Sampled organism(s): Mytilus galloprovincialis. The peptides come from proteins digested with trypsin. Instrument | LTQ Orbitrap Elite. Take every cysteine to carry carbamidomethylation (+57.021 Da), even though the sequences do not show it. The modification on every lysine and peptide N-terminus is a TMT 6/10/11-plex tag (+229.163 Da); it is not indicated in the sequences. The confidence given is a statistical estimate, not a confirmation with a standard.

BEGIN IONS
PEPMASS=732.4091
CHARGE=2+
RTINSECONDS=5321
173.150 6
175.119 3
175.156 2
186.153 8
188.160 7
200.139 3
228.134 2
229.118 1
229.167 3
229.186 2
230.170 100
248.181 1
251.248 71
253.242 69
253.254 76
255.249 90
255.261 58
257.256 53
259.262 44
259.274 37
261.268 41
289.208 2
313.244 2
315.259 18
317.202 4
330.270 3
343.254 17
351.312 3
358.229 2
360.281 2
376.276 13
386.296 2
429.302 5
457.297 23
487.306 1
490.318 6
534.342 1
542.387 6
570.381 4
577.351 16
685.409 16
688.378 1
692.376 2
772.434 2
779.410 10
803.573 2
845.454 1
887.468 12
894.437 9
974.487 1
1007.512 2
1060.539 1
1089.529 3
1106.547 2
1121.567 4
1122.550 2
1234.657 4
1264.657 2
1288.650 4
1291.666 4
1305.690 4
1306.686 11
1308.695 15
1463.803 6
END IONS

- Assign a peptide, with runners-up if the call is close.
  LNIDSDSNK
How sure: 99%
Other possibilities: none

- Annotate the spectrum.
  tag ion	230.17
a1	315.26
b1	343.25
y1	376.28
a2	429.30
b2	457.30
y2	490.32
a3	542.39
b3	570.38
y3	577.35
b4	685.41
y4	692.38
b5	772.43
y5	779.41
b6	887.47
y6	894.44
y7	1007.51
y8	1121.57
p	1463.80

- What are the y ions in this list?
  y1, y2, y3, y4, y5, y6, y7 and y8.